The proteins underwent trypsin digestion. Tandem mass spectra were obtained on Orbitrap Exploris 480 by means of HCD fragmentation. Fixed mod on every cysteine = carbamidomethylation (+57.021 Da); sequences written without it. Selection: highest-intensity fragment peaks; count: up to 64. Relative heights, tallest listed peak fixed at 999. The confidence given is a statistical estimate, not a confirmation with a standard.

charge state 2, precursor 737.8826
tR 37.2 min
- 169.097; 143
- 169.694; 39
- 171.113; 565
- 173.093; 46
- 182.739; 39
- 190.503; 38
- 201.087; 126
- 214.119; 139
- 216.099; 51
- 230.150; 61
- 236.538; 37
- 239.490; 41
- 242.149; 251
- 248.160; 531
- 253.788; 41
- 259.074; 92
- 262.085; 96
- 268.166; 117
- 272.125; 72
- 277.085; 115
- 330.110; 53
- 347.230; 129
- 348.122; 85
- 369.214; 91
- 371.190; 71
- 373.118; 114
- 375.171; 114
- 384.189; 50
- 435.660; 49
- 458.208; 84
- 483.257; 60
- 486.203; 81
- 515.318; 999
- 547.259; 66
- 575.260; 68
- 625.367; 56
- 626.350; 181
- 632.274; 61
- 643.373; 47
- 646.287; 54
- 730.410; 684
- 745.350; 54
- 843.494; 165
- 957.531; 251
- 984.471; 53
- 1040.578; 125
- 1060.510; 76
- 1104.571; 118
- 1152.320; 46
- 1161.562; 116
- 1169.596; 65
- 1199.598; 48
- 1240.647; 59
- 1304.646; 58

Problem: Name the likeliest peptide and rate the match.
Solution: VAAEM(+15.99)NLSQPAVTK - confident, 99%

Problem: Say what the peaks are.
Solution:
internal-PA	169.097
b_2+	171.113
internal-AE-CO	173.093
internal-AE	201.087
internal-SQ	216.099
y_2-H2O+	230.150
b_3+	242.149
y_2+	248.160
internal-EM(+15.99)-H2O	259.074
internal-M(+15.99)N	262.085
internal-PAV	268.166
internal-AAE	272.125
internal-EM(+15.99)	277.085
internal-AEM(+15.99)-H2O	330.110
y_3+	347.230
internal-AEM(+15.99)	348.122
internal-PAVT	369.214
b_4+	371.190
internal-M(+15.99)NL	375.171
internal-SQPA	384.189
y_5+	515.318
y_6-H2O+	625.367
y_6-NH3+	626.350
b_6+	632.274
y_6+	643.373
y_7+	730.410
b_7+	745.350
y_8+	843.494
y_9+	957.531
y_10-CH4SO+	1040.578
y_10+	1104.571
y_12-CH4SO+	1240.647
y_12+	1304.646

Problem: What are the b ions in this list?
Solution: b2, b3, b4, b6 and b7.